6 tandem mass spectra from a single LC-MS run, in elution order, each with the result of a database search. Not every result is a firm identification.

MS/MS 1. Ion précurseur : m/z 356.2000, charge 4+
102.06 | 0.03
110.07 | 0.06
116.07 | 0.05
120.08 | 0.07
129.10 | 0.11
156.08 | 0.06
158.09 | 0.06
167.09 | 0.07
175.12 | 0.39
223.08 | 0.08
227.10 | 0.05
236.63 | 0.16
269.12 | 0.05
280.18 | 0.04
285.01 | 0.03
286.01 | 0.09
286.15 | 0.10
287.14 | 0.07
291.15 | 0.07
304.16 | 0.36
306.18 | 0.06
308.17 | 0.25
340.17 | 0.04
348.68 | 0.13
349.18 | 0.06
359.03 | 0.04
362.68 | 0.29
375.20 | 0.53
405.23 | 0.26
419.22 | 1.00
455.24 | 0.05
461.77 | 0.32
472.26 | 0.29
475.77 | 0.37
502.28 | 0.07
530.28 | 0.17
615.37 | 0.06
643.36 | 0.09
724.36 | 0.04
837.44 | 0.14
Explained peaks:
mz,ion
175.12,y1 +R
304.16,y2 +E
375.20,y3 +A
472.26,y4 +P
236.63,y4^2
308.17,b2 +[+57.0215]-IH
306.18,b4^2 +FR
837.44,b6 +PE
419.22,b6^2
475.77,b7^2 +L
158.09,y1-17
286.15,y2-18
349.18,y6-17^2
280.18,a2
227.10,PE internal
530.28,FRPE internal
102.06,E immonium
110.07,H immonium
120.08,F immonium
Ranking:
#1 [+57.0215]-IHFRPELPAER: tentative, 55%
#2 IH[+57.0215]FRPELPAER: speculative, 20%
#3 another sequence or form: speculative, 25%
Too few site-determining ions to place the modification firmly.

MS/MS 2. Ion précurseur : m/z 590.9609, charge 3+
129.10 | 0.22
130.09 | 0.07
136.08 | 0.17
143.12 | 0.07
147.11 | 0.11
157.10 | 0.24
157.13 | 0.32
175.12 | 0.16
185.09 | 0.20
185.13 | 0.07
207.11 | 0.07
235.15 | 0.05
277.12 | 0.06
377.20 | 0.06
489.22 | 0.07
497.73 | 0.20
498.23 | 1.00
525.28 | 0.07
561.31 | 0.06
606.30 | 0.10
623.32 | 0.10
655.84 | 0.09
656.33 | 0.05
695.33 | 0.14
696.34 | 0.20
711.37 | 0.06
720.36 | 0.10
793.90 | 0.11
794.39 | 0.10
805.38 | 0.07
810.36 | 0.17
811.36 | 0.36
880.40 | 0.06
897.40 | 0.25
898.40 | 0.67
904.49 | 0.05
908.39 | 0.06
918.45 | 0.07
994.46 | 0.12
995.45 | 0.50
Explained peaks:
mz,ion
147.11,y1 +K
606.30,y11^2
655.84,y12^2 +V
720.36,y13^2 +E
793.90,y14^2 +F
185.09,b2 +SP
129.10,y1-18
130.09,y1-17
157.10,a2
136.08,Y immonium
Ranking:
#1 SPFEVYVDK[+14.0157]SQGDASK: speculative, 20%
#2 SPFEVYVD[+14.0157]KSQGDASK: speculative, 5%
#3 SPFEVYVDKSQGD[+14.0157]ASK: speculative, 5%
#4 another sequence or form: fair, 70%
Too few site-determining ions to place the modification firmly.

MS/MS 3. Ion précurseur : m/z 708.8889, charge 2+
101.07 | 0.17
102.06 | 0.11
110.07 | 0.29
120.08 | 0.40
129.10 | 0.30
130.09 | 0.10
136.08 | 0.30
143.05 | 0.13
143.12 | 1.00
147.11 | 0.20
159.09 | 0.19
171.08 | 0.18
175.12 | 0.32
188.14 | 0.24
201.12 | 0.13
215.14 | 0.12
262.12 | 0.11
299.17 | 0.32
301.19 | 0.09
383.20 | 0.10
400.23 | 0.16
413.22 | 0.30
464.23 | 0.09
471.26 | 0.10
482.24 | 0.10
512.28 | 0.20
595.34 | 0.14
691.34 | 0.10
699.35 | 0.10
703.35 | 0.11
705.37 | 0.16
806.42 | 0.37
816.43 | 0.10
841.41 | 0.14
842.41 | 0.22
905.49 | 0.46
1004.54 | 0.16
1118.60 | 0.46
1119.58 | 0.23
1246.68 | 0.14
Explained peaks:
mz,ion
175.12,y1 +R
400.23,y3 +PQ
471.26,y4 +A
705.37,y6 +SF
806.42,y7 +T
905.49,y8 +V
1004.54,y9 +V
1118.60,y10 +N
299.17,b2 +[+57.0215]-IQ
413.22,b3 +N
512.28,b4 +V
383.20,y3-17
143.12,a1
201.12,VT internal
101.07,Q immonium
120.08,F immonium
Ranking:
#1 [+57.0215]-IQNVVTSFAPQR: fair, 70%
#2 another sequence or form: speculative, 30%

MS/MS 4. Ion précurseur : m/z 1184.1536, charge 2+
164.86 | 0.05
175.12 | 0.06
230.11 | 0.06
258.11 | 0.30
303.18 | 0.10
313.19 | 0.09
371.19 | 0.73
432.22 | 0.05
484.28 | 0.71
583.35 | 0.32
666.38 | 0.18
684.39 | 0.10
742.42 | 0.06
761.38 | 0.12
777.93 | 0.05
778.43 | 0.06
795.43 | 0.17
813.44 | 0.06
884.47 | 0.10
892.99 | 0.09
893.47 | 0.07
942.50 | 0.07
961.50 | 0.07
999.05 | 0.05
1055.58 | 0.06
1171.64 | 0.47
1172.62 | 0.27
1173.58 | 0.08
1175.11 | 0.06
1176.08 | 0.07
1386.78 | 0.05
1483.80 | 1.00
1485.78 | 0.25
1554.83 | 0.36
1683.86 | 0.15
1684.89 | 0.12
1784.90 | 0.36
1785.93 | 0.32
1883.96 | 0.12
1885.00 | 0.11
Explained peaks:
mz,ion
175.12,y1 +R
303.18,y2 +Q
432.22,y3 +E
761.38,y6 +TVE
961.50,y8 +TV
1171.64,y10 +PI
1386.78,y12 +SK
1483.80,y13 +P
742.42,y13^2
1554.83,y14 +A
777.93,y14^2
892.99,y16^2 +TE
942.50,y17^2 +V
999.05,y18^2 +L
1055.58,y19^2 +L
258.11,b2 +[+57.0215]-AE
371.19,b3 +L
484.28,b4 +L
583.35,b5 +V
684.39,b6 +T
813.44,b7 +E
884.47,b8 +A
666.38,b6-18
795.43,b7-18
230.11,a2
313.19,PSK internal
778.43,y14^2+i
Ranking:
#1 [+57.0215]-AELLVTEAPSKPITVTVEEQR: fair, 70%
#2 another sequence or form: speculative, 30%

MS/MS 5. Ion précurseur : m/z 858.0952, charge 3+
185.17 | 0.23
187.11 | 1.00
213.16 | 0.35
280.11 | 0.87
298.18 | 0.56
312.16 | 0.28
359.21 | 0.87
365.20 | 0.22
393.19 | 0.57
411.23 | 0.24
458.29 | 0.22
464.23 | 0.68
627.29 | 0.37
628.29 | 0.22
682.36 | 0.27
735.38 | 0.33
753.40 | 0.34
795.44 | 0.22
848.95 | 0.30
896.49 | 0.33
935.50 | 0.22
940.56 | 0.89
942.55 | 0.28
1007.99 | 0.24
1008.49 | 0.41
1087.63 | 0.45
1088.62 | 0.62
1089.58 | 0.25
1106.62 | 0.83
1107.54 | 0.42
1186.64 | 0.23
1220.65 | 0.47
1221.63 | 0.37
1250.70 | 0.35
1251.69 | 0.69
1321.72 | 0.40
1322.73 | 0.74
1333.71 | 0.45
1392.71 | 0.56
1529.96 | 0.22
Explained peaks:
mz,ion
359.21,y3 +PSR
735.38,y6 +NYV
935.50,y8 +TV
1221.63,y11 +GTQ
298.18,b3 +[+27.9949]-GLV
Ranking:
#1 [+27.9949]-GLVEPVDVVDNADGTQTVNYVPSR: speculative, 35%
#2 another sequence or form: fair, 65%

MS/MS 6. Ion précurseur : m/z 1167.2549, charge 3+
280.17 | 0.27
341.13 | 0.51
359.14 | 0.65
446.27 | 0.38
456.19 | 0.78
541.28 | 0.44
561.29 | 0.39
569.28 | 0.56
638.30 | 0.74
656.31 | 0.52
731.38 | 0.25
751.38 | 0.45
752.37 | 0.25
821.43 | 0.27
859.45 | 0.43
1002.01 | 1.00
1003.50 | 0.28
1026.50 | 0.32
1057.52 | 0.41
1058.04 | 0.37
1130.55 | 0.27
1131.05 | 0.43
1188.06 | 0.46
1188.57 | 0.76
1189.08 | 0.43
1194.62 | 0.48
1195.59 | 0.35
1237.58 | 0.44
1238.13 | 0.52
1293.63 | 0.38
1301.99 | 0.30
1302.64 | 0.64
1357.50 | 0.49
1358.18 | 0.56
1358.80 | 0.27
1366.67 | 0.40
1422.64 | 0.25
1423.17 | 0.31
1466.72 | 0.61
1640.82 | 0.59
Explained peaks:
mz,ion
446.27,y4
561.29,y5 +D
859.45,y9
1194.62,y12 +TYA
1002.01,y19^2
1130.55,y21^2 +EQ
1188.06,y22^2 +D
359.14,b3 +[+27.9949]-WSG
456.19,b4 +P
569.28,b5 +L
656.31,b6 +S
1026.50,b9 +LQE
1057.52,y20-17^2
1293.63,y24-17^2
341.13,b3-18
638.30,b6-18
751.38,b7-18
1195.59,b21-17^2
541.28,a5
1131.05,y21^2+i
1188.57,y22^2+i
Ranking:
#1 [+27.9949]-WSGPLSLQEVDEQPQHPLHVTYAGAAVDELGK: tentative, 40%
#2 another sequence or form: tentative, 60%

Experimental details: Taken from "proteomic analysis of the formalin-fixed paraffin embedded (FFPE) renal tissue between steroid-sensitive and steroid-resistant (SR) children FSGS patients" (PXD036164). Origin (species): Homo sapiens. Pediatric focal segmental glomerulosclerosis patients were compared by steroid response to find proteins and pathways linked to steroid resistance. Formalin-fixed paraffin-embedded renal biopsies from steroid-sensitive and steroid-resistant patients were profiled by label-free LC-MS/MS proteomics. Experimental condition: material: kidney biopsy, formalin-fixed paraffin-embedded; clinical group: focal segmental glomerulosclerosis (children). The digesting enzyme was trypsin. The measurements used Q Exactive HF as the mass spectrometer and HCD for fragmentation.